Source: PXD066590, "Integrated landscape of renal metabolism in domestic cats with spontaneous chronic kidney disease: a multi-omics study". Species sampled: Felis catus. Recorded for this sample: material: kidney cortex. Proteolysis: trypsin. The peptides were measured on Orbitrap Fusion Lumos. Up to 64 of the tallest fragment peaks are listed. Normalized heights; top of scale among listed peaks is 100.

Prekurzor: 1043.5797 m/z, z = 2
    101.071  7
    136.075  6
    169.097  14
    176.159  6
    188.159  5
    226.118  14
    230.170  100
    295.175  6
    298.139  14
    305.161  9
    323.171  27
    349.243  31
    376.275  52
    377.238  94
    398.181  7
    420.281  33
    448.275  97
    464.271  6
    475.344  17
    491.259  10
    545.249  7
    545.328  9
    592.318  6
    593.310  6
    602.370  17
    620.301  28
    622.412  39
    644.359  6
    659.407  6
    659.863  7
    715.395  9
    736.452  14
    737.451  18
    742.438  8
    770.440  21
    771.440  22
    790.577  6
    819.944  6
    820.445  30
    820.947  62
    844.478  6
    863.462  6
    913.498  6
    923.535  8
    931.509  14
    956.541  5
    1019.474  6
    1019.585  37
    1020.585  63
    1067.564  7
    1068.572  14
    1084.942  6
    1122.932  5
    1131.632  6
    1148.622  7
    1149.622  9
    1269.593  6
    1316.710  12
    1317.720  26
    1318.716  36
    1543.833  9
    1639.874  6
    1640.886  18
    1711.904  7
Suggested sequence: [+229.1629]-FAPPQPAEPWNFVK[+229.1629]
Estimated confidence: 0.99
Modifications: a TMT 6/10/11-plex tag on the N-terminus and a TMT 6/10/11-plex tag on K14 | Chemical formula: C96[13C]8H150N20[15N]2O23 | Error: -0.2 ppm | Bond coverage: 10 of 13 | Measured neutral mass: 2085.145 Da
Assignments: Q immonium at 101.071, intact tag at 230.170, int PAE at 298.139, int PPQ at 323.171, a1 at 349.243, y1 at 376.275, b1 at 377.238, int PWN at 398.181, a2 at 420.281, b2 at 448.275, y2 at 475.344, int PPQPA at 491.259, int PWNF at 545.249, b3 at 545.328, int PPQPAE at 620.301, y3 at 622.412, y4 at 736.452, a5 at 742.438, b5 at 770.440, y12^2 at 819.944, y6 at 1019.585, b8 at 1067.564, y7 at 1148.622, y7 M+1 at 1149.622, y9 at 1316.710